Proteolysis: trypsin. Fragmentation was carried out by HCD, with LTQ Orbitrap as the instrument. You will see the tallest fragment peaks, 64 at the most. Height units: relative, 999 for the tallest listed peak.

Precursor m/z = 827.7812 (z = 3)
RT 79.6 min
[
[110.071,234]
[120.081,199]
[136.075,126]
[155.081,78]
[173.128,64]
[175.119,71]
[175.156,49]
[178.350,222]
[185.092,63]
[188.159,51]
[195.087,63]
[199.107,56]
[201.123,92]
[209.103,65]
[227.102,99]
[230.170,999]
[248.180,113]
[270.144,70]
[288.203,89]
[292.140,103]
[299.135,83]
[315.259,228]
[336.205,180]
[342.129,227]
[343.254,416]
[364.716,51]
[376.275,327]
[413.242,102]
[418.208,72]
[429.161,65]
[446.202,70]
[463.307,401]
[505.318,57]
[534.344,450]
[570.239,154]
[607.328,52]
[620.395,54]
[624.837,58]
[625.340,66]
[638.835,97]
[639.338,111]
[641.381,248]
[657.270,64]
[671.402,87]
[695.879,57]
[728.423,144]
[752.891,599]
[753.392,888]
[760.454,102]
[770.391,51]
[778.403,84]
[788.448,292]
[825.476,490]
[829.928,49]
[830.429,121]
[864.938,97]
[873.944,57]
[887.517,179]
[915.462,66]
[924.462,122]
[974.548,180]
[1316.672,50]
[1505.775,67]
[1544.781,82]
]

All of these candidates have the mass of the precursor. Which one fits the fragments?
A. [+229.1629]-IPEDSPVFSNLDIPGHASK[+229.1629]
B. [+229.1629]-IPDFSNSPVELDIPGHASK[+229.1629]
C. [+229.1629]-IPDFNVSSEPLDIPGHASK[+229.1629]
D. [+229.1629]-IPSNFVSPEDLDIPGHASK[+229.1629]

D, which is [+229.1629]-IPSNFVSPEDLDIPGHASK[+229.1629].

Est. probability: 99%
What each peak is:
| m/z | ion |
|---|---|
| 110.071 | imm(H) |
| 120.081 | imm(F) |
| 155.081 | int PG |
| 185.092 | int PS |
| 195.087 | int GH |
| 199.107 | int PE-CO |
| 209.103 | int HA |
| 227.102 | int PE |
| 230.170 | cleaved tag |
| 292.140 | int PGH |
| 299.135 | int PSN |
| 315.259 | a1 |
| 336.205 | y4 2+ |
| 342.129 | int PED |
| 343.254 | b1 |
| 364.716 | y5 2+ |
| 376.275 | y1 |
| 413.242 | y6 2+ |
| 429.161 | int SPED |
| 446.202 | int PSNF |
| 463.307 | y2 |
| 534.344 | y3 |
| 570.239 | int PEDLD |
| 641.381 | b4 |
| 671.402 | y4 |
| 728.423 | y5 |
| 760.454 | a5 |
| 788.448 | b5 |
| 825.476 | y6 |
| 887.517 | b6 |
| 974.548 | b7 |